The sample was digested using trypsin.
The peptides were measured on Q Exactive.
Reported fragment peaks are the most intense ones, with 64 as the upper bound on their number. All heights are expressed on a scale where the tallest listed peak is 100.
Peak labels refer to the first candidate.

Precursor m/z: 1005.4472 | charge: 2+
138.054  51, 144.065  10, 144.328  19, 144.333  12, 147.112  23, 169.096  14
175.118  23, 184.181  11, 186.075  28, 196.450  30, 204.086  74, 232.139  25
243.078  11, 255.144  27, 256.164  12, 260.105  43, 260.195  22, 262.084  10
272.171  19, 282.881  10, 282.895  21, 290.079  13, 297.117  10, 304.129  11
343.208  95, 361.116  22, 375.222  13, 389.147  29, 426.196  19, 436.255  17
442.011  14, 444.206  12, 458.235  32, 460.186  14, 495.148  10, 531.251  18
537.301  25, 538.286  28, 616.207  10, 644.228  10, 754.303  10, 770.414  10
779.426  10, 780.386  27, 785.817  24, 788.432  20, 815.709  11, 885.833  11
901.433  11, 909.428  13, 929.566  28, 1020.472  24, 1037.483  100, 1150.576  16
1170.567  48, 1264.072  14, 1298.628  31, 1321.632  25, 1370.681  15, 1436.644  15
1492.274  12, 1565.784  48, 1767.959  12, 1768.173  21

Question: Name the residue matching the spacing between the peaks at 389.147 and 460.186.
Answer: The step is 71.039; alanine (A) has residue mass 71.037 and matches it.

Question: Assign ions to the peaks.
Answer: 147.112 y1, 260.195 y2, 375.222 y3, 538.286 y4, 780.386 y6, 909.428 y7, 1037.483 y9, 1150.576 y10, 1321.632 y12, 260.105 b2, 389.147 b3, 460.186 b4, 361.116 int C(+57.02)EA

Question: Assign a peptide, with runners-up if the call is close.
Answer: {"VC(+57.02)EANDGNIGAENQYDIK": 0.99}